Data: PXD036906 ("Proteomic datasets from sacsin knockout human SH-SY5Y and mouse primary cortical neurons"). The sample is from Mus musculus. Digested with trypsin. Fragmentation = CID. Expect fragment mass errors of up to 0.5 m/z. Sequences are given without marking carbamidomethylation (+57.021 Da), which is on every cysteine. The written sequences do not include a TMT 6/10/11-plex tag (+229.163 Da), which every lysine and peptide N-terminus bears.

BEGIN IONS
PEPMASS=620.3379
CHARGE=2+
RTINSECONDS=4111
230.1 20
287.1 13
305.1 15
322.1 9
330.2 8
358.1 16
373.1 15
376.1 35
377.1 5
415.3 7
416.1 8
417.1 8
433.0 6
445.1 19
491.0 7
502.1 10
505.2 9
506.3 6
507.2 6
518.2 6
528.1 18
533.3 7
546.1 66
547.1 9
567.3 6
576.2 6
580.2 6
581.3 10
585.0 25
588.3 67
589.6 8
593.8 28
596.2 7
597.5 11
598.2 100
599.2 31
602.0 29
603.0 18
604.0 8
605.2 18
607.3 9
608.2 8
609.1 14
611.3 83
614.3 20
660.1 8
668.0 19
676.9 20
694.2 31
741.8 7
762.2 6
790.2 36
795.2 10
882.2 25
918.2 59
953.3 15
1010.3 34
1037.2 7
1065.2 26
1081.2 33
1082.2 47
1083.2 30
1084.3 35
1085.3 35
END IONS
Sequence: GASTPFQFR (confidence 0.99)
Modified residues: only the fixed ones | Formula: C54[13C]4H87N14[15N]O15 | Monoisotopic mass: 1238.6611 Da | Precursor error: +0.1 ppm | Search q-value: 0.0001 | Source protein: Tax1-binding protein 1 homolog (Tax1bp1, Q3UKC1) | Protein positions: 113-121 | Precursor neutral mass: 1238.661 Da | Order not shown by the fragments: P5-F6
Peak assignments: 287.1 is b1, 358.1 is b2, 417.1 is a3, 433.0 is y3-NH3, 445.1 is b3, 518.2 is a4, 528.1 is b4-H2O, 546.1 is b4, 547.1 is b4 iso1, 611.3 is precursor-H2O++, 694.2 is y5, 762.2 is a6, 790.2 is b6, 795.2 is y6, 882.2 is y7, 918.2 is b7, 953.3 is y8, 1065.2 is b8